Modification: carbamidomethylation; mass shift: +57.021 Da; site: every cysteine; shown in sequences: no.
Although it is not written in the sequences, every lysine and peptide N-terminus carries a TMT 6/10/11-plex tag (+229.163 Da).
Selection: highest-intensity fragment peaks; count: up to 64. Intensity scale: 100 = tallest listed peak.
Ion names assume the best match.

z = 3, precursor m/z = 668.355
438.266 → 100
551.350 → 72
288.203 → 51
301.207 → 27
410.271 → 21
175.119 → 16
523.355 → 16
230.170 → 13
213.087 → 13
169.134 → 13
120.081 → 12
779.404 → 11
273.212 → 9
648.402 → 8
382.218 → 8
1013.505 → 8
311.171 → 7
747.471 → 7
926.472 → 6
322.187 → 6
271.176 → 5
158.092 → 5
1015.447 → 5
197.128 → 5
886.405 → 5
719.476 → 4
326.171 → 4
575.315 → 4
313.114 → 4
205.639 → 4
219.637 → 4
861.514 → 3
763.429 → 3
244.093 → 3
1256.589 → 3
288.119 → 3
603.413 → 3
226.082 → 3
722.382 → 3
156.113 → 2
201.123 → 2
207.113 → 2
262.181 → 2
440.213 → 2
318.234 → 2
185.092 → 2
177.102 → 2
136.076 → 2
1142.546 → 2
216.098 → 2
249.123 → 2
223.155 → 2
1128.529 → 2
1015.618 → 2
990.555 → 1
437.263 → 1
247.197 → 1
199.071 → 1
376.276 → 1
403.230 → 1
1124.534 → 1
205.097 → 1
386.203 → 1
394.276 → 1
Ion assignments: [(175.119, "y1+ +R"), (288.203, "y2+ +L"), (403.230, "y3+ +D"), (575.315, "y5+ +TA"), (722.382, "y6+ +F"), (779.404, "y7+ +G"), (926.472, "y8+ +F"), (1013.505, "y9+ +S"), (1142.546, "y10+ +E"), (1256.589, "y11+ +N"), (301.207, "b1+ +A"), (438.266, "b2+ +H"), (219.637, "b2++"), (551.350, "b3+ +L"), (648.402, "b4+ +P"), (747.471, "b5+ +V"), (861.514, "b6+ +N"), (990.555, "b7+ +E"), (158.092, "y1-NH3+"), (271.176, "y2-NH3+"), (386.203, "y3-NH3+"), (1124.534, "y10-H2O+"), (273.212, "a1+"), (410.271, "a2+"), (523.355, "a3+"), (719.476, "a5+"), (169.134, "int. PV-CO"), (177.102, "int. FG-CO"), (197.128, "int. PV"), (205.097, "int. FG"), (216.098, "int. NE-CO"), (226.082, "int. NE-H2O"), (244.093, "int. NE"), (249.123, "int. FT"), (288.119, "int. TAD"), (311.171, "int. PVN"), (440.213, "int. PVNE"), (120.081, "imm F"), (230.170, "intact tag")]
Assignment: AHLPVNESFGFTADLR, 0.99
Elemental formula: C88[13C]4H140N23[15N]O26
Intensity explained: 85%
Backbone bonds with an ion: 14 of 15
Residues whose order the peaks leave open: T12-A13

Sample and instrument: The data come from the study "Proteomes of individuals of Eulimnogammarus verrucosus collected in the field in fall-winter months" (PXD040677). Recorded for this sample: organism: Eulimnogammarus verrucosus; material: whole body; setting: lake littoral, field collected. Digested with trypsin. What were the spectra measured on? Q Exactive HF. Charge deconvolution was applied to those fragments whose charge was readable.